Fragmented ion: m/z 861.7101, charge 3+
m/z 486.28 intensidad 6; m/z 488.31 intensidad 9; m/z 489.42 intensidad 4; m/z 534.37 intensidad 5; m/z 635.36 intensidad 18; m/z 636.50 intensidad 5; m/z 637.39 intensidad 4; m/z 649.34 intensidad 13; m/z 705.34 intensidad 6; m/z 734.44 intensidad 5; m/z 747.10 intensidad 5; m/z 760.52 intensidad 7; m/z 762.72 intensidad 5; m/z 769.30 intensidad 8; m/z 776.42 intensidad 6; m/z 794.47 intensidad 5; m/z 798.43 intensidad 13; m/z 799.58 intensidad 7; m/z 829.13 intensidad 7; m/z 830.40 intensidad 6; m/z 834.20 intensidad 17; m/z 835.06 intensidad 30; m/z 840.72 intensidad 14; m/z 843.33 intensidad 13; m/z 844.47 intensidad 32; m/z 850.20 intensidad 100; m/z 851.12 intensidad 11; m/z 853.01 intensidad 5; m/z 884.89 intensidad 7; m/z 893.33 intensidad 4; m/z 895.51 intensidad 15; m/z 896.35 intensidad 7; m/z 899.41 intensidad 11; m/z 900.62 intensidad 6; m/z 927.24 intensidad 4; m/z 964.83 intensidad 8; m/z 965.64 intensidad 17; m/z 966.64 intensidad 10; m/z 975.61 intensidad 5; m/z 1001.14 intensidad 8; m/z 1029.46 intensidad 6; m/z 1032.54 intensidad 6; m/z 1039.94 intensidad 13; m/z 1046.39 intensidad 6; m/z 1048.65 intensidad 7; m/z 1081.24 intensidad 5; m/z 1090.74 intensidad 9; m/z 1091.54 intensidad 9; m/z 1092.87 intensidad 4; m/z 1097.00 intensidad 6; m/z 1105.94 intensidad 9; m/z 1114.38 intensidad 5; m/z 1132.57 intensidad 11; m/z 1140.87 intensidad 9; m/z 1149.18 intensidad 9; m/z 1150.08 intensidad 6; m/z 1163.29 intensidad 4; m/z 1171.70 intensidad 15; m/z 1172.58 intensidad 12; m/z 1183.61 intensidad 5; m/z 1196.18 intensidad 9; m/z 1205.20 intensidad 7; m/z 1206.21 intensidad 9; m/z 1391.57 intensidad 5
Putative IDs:
  QLNFYKPADDSEEM(ox)TYM(ox)NAQR (99%)
PTMs: oxidation on M14 and oxidation on M17 | Calculated monoisotopic mass: 2582.1054 Da | Precursor error: +1.2 ppm | Share of listed intensity explained: 32% | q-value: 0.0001 | Order taken from the database: Q1-L2, N3-K6, P7-D10, S11-E13, N18-A19
Ions assigned: y4 = 488.31; y5 = 635.36; y6 = 798.43; y7 = 899.41; y8 = 1046.39; y11 = 1391.57; y15(2+) = 895.51; y19(2+) = 1171.70; b6 = 794.47; b13(2+) = 769.30; b14(2+) = 843.33; b17(2+) = 1048.65; b19(2+) = 1140.87; b20(2+) = 1205.20; y8-NH3 = 1029.46; b4-NH3 = 486.28; b5-NH3 = 649.34; b6-H2O = 776.42; b14-H2O(2+) = 834.20; b20-H2O(2+) = 1196.18; y5 M+1 = 636.50; y6 M+1 = 799.58

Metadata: Species listed for the study: Bathymodiolus thermophilus and Bathymodiolus azoricus. Experimental condition: material: gill tissue. Cleavage enzyme: trypsin. Fragment tolerance: 0.5 m/z.